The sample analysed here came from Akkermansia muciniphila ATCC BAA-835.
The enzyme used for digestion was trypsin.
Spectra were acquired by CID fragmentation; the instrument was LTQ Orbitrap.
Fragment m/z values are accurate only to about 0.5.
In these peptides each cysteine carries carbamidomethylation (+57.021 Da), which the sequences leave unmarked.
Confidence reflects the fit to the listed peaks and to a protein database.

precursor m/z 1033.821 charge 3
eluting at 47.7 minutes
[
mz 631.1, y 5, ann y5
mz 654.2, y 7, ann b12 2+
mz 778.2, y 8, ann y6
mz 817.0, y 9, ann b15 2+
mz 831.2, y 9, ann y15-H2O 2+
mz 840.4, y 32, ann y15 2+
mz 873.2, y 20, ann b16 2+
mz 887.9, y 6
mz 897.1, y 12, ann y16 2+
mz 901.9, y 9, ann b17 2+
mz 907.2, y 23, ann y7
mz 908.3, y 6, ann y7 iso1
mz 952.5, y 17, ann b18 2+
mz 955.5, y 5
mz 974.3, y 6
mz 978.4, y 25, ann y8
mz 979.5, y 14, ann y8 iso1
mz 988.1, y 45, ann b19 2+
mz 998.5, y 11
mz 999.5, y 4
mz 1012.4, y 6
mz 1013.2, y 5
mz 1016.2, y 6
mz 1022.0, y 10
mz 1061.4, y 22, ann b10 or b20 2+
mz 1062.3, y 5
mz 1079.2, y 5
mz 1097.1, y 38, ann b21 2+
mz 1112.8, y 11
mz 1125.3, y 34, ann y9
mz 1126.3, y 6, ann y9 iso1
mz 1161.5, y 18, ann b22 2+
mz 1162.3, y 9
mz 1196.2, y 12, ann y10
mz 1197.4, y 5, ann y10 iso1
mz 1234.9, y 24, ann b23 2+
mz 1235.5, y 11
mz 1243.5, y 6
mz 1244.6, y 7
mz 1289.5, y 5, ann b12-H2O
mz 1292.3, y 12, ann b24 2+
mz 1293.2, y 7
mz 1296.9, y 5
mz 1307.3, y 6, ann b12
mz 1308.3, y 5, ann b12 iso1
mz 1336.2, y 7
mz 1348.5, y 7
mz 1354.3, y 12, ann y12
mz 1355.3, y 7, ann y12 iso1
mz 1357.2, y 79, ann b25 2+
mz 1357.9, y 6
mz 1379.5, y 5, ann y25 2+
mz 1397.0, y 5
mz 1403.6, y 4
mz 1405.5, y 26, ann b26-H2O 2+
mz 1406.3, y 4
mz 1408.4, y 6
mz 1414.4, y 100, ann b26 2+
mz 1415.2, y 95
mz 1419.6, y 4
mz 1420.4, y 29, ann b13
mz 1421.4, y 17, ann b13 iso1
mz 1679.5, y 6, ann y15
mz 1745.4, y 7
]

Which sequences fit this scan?
EVISPGHPEDFVLPDLGTAFAEM(+15.99)DEDPR
Confidence: 99%

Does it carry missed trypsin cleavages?
No site was missed.

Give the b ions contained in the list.
b12, b13, b15, b16, b17, b18, b19, b21, b22, b23, b24, b25 and b26.

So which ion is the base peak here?
The m/z 1414.4 peak is b26 2+, meaning the first 26 residues (EVISPGHPEDFVLPDLGTAFAEMDED), charge 2+.

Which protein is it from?
Protein translocase subunit SecA (secA, B2UPV6), residues 429 to 456.